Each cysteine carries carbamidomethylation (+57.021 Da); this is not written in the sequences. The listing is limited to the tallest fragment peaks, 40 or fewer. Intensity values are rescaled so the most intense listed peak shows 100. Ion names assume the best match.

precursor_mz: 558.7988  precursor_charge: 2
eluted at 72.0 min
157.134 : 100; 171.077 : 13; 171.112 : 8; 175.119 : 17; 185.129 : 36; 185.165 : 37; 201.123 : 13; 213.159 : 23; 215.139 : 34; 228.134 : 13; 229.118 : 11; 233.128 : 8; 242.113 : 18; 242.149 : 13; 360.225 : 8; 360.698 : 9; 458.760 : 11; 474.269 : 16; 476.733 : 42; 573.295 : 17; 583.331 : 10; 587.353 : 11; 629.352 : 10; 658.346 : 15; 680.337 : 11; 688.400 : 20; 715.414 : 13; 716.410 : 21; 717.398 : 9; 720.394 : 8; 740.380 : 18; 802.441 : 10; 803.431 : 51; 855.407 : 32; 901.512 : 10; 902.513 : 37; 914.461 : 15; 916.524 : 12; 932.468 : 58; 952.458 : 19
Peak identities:
360.225 → y_3 +NVK
474.269 → y_4 +N
587.353 → y_5 +L
688.400 → y_6 +T
803.431 → y_7 +D
932.468 → y_8 +E
185.129 → b_2 +AL
914.461 → y_8-H2O
157.134 → a_2
ID: ALEDTLNNVK (0.99)
Mods: none
Theoretical neutral mass: 1115.5823 Da
Precursor mass error: +0.7 ppm
Explained intensity: 38%
Cleavages seen: 6 of 9
Order not shown by the fragments: A1-L2, N8-K10

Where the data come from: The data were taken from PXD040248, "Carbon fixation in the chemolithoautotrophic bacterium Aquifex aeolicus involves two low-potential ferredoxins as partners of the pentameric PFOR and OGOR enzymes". Sampled organism(s): Aquifex aeolicus. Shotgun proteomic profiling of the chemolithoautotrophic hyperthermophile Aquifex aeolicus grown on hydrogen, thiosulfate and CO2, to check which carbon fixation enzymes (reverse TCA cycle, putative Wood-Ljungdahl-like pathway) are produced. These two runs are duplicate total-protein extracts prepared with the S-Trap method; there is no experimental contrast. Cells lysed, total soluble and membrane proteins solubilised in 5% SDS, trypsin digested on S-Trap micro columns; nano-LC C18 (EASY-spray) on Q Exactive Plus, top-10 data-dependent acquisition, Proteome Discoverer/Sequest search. The sample: strain: VF5; material: cells; medium: SME mineral medium with thiosulfate under H2/CO2; time: late exponential phase; extract: total protein extract (5% SDS), S-Trap digestion. Cleaved with trypsin. The data were collected using HCD fragmentation.